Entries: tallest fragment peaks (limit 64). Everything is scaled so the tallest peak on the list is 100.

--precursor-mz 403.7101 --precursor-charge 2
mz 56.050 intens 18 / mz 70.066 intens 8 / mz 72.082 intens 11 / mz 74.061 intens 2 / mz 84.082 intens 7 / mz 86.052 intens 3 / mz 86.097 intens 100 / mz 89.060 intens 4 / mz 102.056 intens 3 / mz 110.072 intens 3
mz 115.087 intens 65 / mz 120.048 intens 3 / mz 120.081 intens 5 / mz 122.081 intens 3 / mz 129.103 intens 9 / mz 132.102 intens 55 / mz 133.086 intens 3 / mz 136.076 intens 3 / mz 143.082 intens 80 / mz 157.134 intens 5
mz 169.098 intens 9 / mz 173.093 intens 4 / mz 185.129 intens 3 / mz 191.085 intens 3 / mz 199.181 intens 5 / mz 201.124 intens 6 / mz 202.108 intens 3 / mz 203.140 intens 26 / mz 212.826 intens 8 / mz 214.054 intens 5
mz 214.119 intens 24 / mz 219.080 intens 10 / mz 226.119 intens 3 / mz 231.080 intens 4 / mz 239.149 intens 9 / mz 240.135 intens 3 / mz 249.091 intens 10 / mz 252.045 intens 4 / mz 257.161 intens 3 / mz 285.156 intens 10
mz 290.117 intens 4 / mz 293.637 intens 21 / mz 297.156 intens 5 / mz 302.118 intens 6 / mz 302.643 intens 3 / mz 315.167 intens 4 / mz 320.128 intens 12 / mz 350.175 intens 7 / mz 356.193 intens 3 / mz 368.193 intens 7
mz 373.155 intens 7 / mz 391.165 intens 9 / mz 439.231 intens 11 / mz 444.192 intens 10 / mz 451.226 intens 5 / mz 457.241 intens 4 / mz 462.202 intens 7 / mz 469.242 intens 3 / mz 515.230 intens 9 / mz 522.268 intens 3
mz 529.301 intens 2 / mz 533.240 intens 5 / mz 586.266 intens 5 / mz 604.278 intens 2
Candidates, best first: {"AAAAATM[Oxidation]AL": "high, 99%"}
PTMs: oxidation on M7
Intensity explained: 68%
Organism: Homo sapiens
Residues the ladder does not order: none
Ions assigned: imm(T) at 74.061, imm(L/I) at 86.097, a2 at 115.087, y1 at 132.102, b2 at 143.082, internal AT at 173.093, y2-H2O at 185.129, internal M[Oxidation]A-CO at 191.085, y2 at 203.140, b3 at 214.119, internal M[Oxidation]A at 219.080, internal TM[Oxidation]-H2O at 231.080, internal TM[Oxidation] at 249.091, a4 at 257.161, b4 at 285.156, internal ATM[Oxidation]-H2O at 302.118, internal AAAT at 315.167, internal ATM[Oxidation] at 320.128, y3 at 350.175, b5 at 356.193, internal AATM[Oxidation] at 391.165, b6-H2O at 439.231, y4 at 451.226, b6 at 457.241, y6-CH4SO at 529.301, b7-H2O at 586.266, b7 at 604.278

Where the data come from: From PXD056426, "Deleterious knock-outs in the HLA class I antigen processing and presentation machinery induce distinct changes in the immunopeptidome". The origin of the sample is Homo sapiens. Recorded for this sample: strain: HAP1; material: cultured cells; extract: HLA class I immunopeptides (W6/32 immunoprecipitation). Sample preparation did not include digestion with a protease. Fragmentation: HCD; instrument: Q Exactive HF.